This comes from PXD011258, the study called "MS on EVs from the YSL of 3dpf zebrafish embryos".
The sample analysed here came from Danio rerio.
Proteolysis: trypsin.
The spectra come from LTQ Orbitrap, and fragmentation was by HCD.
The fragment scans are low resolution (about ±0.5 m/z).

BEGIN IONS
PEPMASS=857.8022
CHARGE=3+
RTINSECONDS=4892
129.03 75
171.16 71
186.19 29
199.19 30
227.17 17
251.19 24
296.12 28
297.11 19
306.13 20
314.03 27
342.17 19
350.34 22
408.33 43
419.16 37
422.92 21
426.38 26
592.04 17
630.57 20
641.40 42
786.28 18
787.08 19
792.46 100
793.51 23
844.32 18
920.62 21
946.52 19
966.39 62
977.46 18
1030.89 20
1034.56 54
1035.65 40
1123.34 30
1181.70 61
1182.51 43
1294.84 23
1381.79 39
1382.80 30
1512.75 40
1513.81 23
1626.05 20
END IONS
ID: VVQGKEPAHLMSLFGGKPMIIYR (very high, 99%)
Modifications: none | Calculated monoisotopic mass: 2570.3865 Da | Mass error: -0.7 ppm | Matched intensity: 63% | Species: Bos taurus | Order not shown by the fragments: G4-K5, P7-H9, P18-R23
Fragment ions: 171.16 is a2, 199.19 is b2, 630.57 is b12-H2O++, 641.40 is b6, 792.46 is y6, 793.51 is y6 M+1, 920.62 is y7, 946.52 is b9, 966.39 is y17++, 977.46 is y8, 1030.89 is y18++, 1034.56 is y9, 1035.65 is y9 M+1, 1123.34 is y20++, 1181.70 is y10, 1182.51 is y10 M+1, 1294.84 is y11, 1381.79 is y12, 1382.80 is y12 M+1, 1512.75 is y13, 1513.81 is y13 M+1, 1626.05 is y14